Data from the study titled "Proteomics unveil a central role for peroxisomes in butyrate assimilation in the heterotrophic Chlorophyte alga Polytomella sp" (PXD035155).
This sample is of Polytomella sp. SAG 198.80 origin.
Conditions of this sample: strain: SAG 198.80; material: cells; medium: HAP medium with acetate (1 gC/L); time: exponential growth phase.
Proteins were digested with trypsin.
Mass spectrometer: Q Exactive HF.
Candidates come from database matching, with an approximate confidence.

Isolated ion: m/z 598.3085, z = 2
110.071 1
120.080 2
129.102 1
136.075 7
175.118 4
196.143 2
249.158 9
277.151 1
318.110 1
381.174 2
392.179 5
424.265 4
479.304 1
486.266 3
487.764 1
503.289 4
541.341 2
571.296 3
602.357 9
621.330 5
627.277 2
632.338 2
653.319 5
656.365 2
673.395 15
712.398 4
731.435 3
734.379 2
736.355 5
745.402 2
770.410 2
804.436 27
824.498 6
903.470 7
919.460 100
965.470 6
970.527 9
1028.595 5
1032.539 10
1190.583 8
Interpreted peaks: 175.118 (y1 +R), 503.289 (y4 +NTL), 602.357 (y5 +V), 673.395 (y6 +A), 804.436 (y7 +M), 919.460 (y8 +D), 1032.539 (y9 +I), 277.151 (b2 +YI), 392.179 (b3 +D), 486.266 (y4-NH3), 656.365 (y6-NH3), 249.158 (a2), 318.110 (internal DMA), 136.075 (Imm-Y)
Potential peptides:
#1 YIDMAVNTLR [99%]
Monoisotopic mass: 1194.6067 Da; Error: -3.5 ppm; Share of listed intensity explained: 68%; Bonds covered: 7 of 9; Source protein: Small ribosomal subunit protein uS10 domain-containing protein (PPAR00522_LOCUS13514, A0A7S0V288); Location: 136-145; Precursor neutral mass: 1194.602 Da